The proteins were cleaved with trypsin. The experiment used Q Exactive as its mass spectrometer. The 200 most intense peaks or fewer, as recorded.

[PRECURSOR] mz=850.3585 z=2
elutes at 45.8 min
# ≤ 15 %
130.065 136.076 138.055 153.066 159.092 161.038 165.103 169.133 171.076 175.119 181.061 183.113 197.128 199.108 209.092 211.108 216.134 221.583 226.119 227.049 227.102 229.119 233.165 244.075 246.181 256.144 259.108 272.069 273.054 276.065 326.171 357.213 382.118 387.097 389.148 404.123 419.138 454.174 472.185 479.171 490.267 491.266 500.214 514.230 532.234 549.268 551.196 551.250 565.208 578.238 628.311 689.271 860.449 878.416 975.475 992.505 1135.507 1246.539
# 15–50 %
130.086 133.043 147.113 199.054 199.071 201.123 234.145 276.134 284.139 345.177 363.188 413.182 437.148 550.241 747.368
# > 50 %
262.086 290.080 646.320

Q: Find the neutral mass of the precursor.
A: First m/z − 1.00728, then × 2: 1698.702 Da.

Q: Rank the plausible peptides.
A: C[Carbamidomethyl]EFQC[Carbamidomethyl]DITPWESK
Estimated confidence: confident
Next best: none in contention

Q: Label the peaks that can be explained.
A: 130.086 y1-NH3, 133.043 a1, 147.113 y1, 159.092 imm. W, 199.108 int. TP, 201.123 int. DI-CO, 216.134 y2-H2O, 229.119 int. DI, 234.145 y2, 256.144 int. PW-CO, 262.086 a2, 272.069 b2-H2O, 276.065 int. C[Carbamidomethyl]D, 276.134 int. FQ, 284.139 int. PW, 290.080 b2, 345.177 y3-H2O, 363.188 y3, 389.148 int. C[Carbamidomethyl]DI, 404.123 int. QC[Carbamidomethyl]D, 413.182 int. PWE, 419.138 b3-H2O, 437.148 b3, 500.214 int. PWES, 514.230 int. TPWE, 549.268 y4, 565.208 b4, 628.311 y5-H2O, 646.320 y5, 747.368 y6, 860.449 y7, 975.475 y8, 1135.507 y9, 1246.539 y10-NH3

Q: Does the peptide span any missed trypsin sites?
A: No missed cleavages.

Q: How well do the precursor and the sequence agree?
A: The mass error is +0.4 ppm, as the calculated m/z is 850.3582.

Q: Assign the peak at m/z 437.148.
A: The peak at m/z 437.148 is the ion b3, which here means the first 3 residues (CEF), charge 1+.

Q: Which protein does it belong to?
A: Integrin beta-like protein 1 (ITGBL1, A0A9L0SZM1), residues 216 to 228.